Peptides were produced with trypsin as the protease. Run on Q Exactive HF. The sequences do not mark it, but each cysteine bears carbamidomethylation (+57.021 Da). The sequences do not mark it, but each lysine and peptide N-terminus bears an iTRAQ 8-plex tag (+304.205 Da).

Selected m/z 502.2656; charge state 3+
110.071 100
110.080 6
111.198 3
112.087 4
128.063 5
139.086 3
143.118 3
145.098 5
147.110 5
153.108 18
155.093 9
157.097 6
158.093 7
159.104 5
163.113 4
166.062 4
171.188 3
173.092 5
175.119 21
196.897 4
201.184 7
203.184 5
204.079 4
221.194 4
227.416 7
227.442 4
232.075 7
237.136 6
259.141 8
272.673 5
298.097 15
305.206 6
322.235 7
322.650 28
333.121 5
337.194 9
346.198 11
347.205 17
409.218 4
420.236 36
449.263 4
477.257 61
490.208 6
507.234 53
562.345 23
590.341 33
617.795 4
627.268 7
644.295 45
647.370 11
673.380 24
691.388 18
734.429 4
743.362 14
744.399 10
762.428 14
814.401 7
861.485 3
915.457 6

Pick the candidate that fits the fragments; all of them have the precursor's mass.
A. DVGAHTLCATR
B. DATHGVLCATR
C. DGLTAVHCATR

DGLTAVHCATR, labeled C. Totals of matched b and y ions: 5 for A, 4 for B and 14 for C.

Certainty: 99%
Peak assignments: y1 = 175.12 | y3 = 347.21 | y4 = 507.23 | y5 = 644.30 | y5²⁺ = 322.65 | y6 = 743.36 | y7 = 814.40 | y8 = 915.46 | b1 = 420.24 | b2 = 477.26 | b3 = 590.34 | b4 = 691.39 | b5 = 762.43 | b6 = 861.49 | y1-NH3 = 158.09 | y2-NH3 = 259.14 | y4-NH3 = 490.21 | y5-NH3 = 627.27 | b4-H2O = 673.38 | a2 = 449.26 | a3 = 562.35 | internal TA-CO = 145.10 | internal TA = 173.09 | internal CA-CO = 204.08 | internal CA = 232.08 | internal VH = 237.14 | internal HC = 298.10 | internal CAT = 333.12 | internal TAVH = 409.22 | imm. H = 110.07 | imm. R-NH3 = 112.09